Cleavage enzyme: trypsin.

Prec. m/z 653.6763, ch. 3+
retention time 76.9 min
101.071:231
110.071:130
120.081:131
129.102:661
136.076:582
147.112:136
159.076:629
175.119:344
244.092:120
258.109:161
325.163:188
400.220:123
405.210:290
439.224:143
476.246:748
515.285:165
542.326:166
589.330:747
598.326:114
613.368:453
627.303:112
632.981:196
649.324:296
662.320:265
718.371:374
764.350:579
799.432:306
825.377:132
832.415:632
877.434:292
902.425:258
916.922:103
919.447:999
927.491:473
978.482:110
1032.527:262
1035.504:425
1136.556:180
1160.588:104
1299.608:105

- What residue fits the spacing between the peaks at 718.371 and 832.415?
  Here the gap is 114.044, a match for asparagine (N) with its residue mass of 114.043.

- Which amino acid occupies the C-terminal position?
  That is arginine (R).

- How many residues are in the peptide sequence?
  The peptide has 17 residues.

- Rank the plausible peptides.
  1) KATLQAE(cam)QLSNELATER, 90%

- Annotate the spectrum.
  101.071 → immonium Q
175.119 → y1
244.092 → int(NE)
258.109 → int(AE(cam))
400.220 → b7^2
405.210 → y3
476.246 → y4
542.326 → b5
589.330 → y5
613.368 → b6
718.371 → y6
799.432 → b7
832.415 → y7
902.425 → y8-NH3
919.447 → y8
927.491 → b8
1032.527 → y9
1160.588 → y10

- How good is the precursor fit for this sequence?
  The expected m/z is 653.6762, making the error +0.1 ppm.